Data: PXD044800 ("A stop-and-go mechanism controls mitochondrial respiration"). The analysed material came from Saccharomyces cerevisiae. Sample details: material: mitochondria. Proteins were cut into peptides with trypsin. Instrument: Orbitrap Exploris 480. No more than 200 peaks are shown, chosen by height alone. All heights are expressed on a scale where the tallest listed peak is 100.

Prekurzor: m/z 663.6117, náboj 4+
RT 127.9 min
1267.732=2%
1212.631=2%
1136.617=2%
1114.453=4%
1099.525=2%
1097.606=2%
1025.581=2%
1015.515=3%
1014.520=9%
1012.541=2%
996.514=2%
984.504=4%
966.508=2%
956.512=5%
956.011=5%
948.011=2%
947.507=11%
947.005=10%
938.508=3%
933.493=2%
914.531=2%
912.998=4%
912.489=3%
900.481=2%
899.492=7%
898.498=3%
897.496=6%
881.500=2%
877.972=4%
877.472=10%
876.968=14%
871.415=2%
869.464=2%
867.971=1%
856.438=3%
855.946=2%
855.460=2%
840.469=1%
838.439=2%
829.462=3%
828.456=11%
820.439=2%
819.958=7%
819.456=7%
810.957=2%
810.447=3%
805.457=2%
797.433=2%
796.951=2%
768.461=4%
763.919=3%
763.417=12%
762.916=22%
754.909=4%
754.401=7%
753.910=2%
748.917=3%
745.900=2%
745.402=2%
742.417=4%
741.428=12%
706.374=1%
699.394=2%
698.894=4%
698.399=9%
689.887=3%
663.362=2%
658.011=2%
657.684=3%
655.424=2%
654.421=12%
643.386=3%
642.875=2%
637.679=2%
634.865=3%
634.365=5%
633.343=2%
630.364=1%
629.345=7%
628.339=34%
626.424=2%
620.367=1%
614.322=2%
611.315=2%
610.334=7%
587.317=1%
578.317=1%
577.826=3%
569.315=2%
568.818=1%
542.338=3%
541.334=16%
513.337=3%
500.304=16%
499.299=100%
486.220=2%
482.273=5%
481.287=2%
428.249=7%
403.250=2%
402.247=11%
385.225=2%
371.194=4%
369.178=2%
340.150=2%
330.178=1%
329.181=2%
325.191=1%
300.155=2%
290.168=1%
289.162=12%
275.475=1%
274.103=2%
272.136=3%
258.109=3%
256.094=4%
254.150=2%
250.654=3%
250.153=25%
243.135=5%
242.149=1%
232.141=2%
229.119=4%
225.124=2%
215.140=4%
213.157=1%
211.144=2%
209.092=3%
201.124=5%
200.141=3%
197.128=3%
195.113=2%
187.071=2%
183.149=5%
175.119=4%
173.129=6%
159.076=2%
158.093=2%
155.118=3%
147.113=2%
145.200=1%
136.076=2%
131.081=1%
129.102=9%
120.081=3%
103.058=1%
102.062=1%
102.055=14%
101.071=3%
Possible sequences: {"KAEVILNEKELQEIDASLEPLGGR": 0.99}
PTMs: none | Molecular formula: C115H195N31O40 | Calculated monoisotopic mass: 2650.4178 Da | Precursor error: -0.0 ppm | Explained intensity: 83% | Bonds covered: 22 of 23 | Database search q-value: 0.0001 | Source protein: Mitochondrial escape protein 2 (YME2, P32843) | Residues the ladder does not order: K1-A2
Annotation: immonium Q = 101.071, immonium E = 102.055, immonium E iso1 = 103.058, internal-AS-CO = 131.081, y1-NH3 = 158.093, internal-AS = 159.076, internal-SL-CO = 173.129, y1 = 175.119, internal-PL-CO = 183.149, internal-DA = 187.071, b2 = 200.141, internal-SL = 201.124, internal-PL = 211.144, internal-EL-CO = 215.140, internal-EL-H2O = 225.124, internal-EV = 229.119, y2 = 232.141, internal-LQ = 242.149, internal-EL = 243.135, y5²⁺ = 250.153, y5²⁺ iso1 = 250.654, internal-DAS-H2O = 256.094, internal-QE = 258.109, y3-NH3 = 272.136, internal-DAS = 274.103, y3 = 289.162, y3 iso1 = 290.168, internal-AEV = 300.155, b3 = 329.181, internal-ELQ = 371.194, y4-NH3 = 385.225, y4 = 402.247, y4 iso1 = 403.250, b4 = 428.249, y5-NH3 = 482.273, internal-QEID = 486.220, y5 = 499.299, y5 iso1 = 500.304, a5 = 513.337, b5 = 541.334, b5 iso1 = 542.338, b10-H2O²⁺ = 568.818, b10-NH3²⁺ = 569.315, b10²⁺ = 577.826, y6-H2O = 610.334, y6-NH3 = 611.315, a6 = 626.424, y6 = 628.339, y6 iso1 = 629.345, b11²⁺ = 634.365, b11²⁺ iso1 = 634.865, b17³⁺ = 637.679, b6 = 654.421, b6 iso1 = 655.424, b12-NH3²⁺ = 689.887, b12²⁺ = 698.399, b12²⁺ iso1 = 698.894, b12²⁺ iso2 = 699.394, y7 = 741.428, b13-H2O²⁺ = 753.910, b13-NH3²⁺ = 754.401, b13-NH3²⁺ iso1 = 754.909, b13²⁺ = 762.916, b13²⁺ iso1 = 763.417, b13²⁺ iso2 = 763.919, b7 = 768.461, y8-H2O = 810.447, b14²⁺ = 819.456, b14²⁺ iso1 = 819.958, y8 = 828.456, y8 iso1 = 829.462, b15-H2O²⁺ = 867.971, y16-NH3²⁺ = 869.464, b15²⁺ = 876.968, b15²⁺ iso1 = 877.472, b15²⁺ iso2 = 877.972, b8 = 897.496, b8 iso1 = 898.498, y9 = 899.492, b16²⁺ = 912.489, b16²⁺ iso1 = 912.998, y17-H2O²⁺ = 933.493, b17-H2O²⁺ = 947.005, b17-H2O²⁺ iso1 = 947.507, b17-H2O²⁺ iso2 = 948.011, b17²⁺ = 956.011, b17²⁺ iso1 = 956.512, y10-H2O = 996.514, b18²⁺ = 1012.541, y10 = 1014.520, b9 = 1025.581, b10-H2O = 1136.617, b11 = 1267.732